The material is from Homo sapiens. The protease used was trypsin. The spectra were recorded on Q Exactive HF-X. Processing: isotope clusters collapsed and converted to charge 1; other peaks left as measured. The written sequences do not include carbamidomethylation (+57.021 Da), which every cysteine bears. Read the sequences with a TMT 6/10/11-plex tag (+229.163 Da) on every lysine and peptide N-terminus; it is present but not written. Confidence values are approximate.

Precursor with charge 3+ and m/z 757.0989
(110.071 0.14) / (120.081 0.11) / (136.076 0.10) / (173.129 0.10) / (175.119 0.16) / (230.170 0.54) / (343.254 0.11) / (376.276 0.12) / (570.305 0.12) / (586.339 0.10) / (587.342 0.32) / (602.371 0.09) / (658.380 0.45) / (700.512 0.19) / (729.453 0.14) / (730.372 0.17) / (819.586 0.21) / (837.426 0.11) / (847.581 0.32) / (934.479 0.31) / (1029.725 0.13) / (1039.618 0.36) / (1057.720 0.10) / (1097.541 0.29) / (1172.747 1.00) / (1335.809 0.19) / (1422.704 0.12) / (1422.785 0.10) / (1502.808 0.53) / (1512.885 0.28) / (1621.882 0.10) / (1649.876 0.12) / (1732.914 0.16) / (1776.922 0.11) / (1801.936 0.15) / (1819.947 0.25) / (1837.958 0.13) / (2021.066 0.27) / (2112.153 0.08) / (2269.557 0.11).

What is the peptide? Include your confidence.
1. LKFPIDYPYSPPAFR - 99%

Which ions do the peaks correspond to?
120.081 (immonium F), 136.076 (immonium Y), 175.119 (y1), 230.170 (intact tag), 343.254 (b1), 570.305 (y5-NH3), 700.512 (b2), 819.586 (a3), 837.426 (y7), 847.581 (b3), 934.479 (y8), 1029.725 (a5), 1057.720 (b5), 1097.541 (y9), 1172.747 (b6), 1335.809 (b7), 1422.704 (y12)

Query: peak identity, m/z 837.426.
Identity of m/z 837.426: y7 - the last 7 residues (YSPPAFR), charge 1+.

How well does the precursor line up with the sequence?
Error in ppm: +1.6 (calculated m/z 757.0977).